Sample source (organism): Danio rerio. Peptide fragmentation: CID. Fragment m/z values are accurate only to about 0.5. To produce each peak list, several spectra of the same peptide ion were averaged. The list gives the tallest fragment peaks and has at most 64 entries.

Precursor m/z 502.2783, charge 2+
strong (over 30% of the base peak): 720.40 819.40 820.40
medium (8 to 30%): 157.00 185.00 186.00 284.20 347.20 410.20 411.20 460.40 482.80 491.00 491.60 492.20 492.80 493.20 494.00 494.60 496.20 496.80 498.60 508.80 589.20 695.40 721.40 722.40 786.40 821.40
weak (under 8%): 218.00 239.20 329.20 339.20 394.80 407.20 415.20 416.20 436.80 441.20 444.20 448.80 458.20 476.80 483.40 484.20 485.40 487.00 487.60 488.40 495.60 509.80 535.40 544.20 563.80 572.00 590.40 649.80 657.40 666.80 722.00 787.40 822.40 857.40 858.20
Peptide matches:
* AIVMEIEAK, 0.99
Elemental formula: C44H78N10O14S; Monoisotopic mass: 1002.5420 Da; Explained intensity: 51%; Bonds covered: 7 of 8; Order not shown by the fragments: A1-I2
Fragment annotation:
m/z 157.00: a2
m/z 185.00: b2
m/z 218.00: y2
m/z 284.20: b3
m/z 329.20: y3-H2O
m/z 347.20: y3
m/z 410.20: y7^2
m/z 415.20: b4
m/z 460.40: y4
m/z 544.20: b5
m/z 589.20: y5
m/z 657.40: b6
m/z 720.40: y6
m/z 721.40: y6 isotope
m/z 786.40: b7
m/z 787.40: b7 isotope
m/z 819.40: y7
m/z 820.40: y7 isotope
m/z 857.40: b8